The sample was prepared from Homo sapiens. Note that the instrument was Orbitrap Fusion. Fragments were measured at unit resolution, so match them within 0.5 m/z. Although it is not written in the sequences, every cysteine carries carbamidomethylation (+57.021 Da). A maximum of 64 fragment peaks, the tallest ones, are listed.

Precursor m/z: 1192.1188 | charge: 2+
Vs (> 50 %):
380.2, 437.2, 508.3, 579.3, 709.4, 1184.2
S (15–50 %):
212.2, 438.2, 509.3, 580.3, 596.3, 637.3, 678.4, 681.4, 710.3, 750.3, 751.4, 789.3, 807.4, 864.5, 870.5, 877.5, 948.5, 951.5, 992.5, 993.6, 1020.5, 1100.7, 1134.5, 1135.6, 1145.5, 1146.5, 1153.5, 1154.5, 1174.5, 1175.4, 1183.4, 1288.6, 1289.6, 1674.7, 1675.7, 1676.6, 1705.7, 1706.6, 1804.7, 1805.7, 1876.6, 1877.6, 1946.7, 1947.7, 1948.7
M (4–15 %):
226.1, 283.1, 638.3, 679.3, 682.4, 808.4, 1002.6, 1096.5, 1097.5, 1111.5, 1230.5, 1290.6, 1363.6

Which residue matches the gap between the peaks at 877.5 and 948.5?
The gap is 71.0, which matches alanine (A), residue mass 71.0.

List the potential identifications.
1) R[Label:13C(6)15N(4)]VENSIPAAGETQNVEVAAGPAGK[Label:13C(6)15N(2)] | very high, 99%

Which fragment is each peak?
212.2 y2
283.1 y3
380.2 y4
437.2 y5
438.2 y5 iso1
508.3 y6
509.3 b4
579.3 y7
580.3 y7 iso1
596.3 b5
678.4 y8
681.4 a6
709.4 b6
710.3 b6 iso1
807.4 y9
808.4 y9 iso1
877.5 b8
948.5 b9
1002.6 b20²⁺ or y11-H2O
1020.5 y11
1134.5 b11
1135.6 b11 iso1
1183.4 prec-H2O²⁺
1363.6 b13
1674.7 y18
1675.7 y18 iso1
1705.7 b16
1706.6 b16 iso1

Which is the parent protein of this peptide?
Spliceosome associated factor 3, U4/U6 recycling protein (SART3, Q15020), residues 646 to 669.

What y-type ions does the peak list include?
y2, y3, y4, y5, y6, y7, y8, y9, y11 and y18.

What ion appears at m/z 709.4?
The signal at m/z 709.4 is annotated b6: the first 6 residues (RVENSI), charge 1+.

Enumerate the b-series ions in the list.
b4, b5, b6, b8, b9, b11, b13 and b16.